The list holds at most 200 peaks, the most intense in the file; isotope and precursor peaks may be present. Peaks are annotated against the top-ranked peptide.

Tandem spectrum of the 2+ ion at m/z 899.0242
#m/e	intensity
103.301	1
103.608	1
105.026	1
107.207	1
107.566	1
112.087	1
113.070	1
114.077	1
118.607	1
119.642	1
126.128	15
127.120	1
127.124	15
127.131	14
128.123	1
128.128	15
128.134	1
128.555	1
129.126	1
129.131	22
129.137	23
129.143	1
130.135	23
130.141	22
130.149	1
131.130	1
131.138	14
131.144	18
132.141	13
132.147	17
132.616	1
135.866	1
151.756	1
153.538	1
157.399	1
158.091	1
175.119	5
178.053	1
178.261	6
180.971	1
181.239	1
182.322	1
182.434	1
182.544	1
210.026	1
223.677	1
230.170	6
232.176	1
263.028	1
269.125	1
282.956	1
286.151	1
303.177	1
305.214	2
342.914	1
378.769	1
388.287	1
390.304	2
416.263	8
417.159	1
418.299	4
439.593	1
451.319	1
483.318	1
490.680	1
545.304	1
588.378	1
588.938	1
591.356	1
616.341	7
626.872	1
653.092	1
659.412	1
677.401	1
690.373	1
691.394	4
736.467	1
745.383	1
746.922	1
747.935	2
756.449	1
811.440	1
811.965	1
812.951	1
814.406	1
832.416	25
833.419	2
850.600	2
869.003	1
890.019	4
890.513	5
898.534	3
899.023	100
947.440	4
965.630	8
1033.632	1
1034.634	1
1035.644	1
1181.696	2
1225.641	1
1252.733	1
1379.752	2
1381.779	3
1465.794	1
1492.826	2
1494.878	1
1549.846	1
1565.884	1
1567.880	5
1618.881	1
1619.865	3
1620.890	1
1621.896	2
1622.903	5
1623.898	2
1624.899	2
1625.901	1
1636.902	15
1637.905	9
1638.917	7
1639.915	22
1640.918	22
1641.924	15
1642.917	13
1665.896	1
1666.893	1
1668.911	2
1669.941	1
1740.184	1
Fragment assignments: y1 +R = 175.119; y2 +Q = 303.177; y3 +L = 416.263; y4 +E = 545.304; y5 +A = 616.341; y6 +E = 745.383; y7 +S = 832.416; y8 +D = 947.440; y9 +K(+304.21) = 1379.752; y9++ = 690.373; b1 +(+304.21)-L = 418.299; b2 +K(+304.21) = 850.600; b3 +D = 965.630; b5 +SE = 1181.696; b5++ = 591.356; b6 +A = 1252.733; b6++ = 626.872; b7 +E = 1381.779; b7++ = 691.394; b8 +L = 1494.878; b8++ = 747.935; b9++ +Q = 811.965; y1-NH3 = 158.091; y2-NH3 = 286.151; y7-H2O = 814.406; a1 = 390.304; p-H2O++ = 890.019; p++ = 899.023; internal SEAE = 417.159; Imm-R-NH3 = 112.087; intact tag = 305.214; tag reporter = 126.128; tag reporter = 127.120; tag reporter = 127.124; tag reporter = 127.131; tag reporter = 128.123; tag reporter = 128.128; tag reporter = 128.134; tag reporter = 129.126; tag reporter = 129.131; tag reporter = 129.137; tag reporter = 129.143; tag reporter = 130.135; tag reporter = 130.141; tag reporter = 131.138; tag reporter = 131.144; tag reporter = 132.141; tag reporter = 132.147; y7 M+1 = 833.419
Peptide call: (+304.21)-LK(+304.21)DSEAELQR (almost certain)
Mods: a TMTpro tag on the N-terminus and a TMTpro tag on K2 | Chemical formula: C65[13C]14H135N17[15N]4O25 | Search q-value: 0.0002 | Protein's organism: Mus musculus | Order not fixed by the main ion series: none

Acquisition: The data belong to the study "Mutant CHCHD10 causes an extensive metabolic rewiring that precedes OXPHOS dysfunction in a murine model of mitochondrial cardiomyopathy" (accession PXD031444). organism=Mus musculus. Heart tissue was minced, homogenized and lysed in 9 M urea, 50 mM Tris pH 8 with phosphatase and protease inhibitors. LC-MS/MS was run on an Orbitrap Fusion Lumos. Sample conditions: material: heart. Peptides were generated by digestion with trypsin. Fragmentation: HCD; instrument: Orbitrap Fusion Lumos.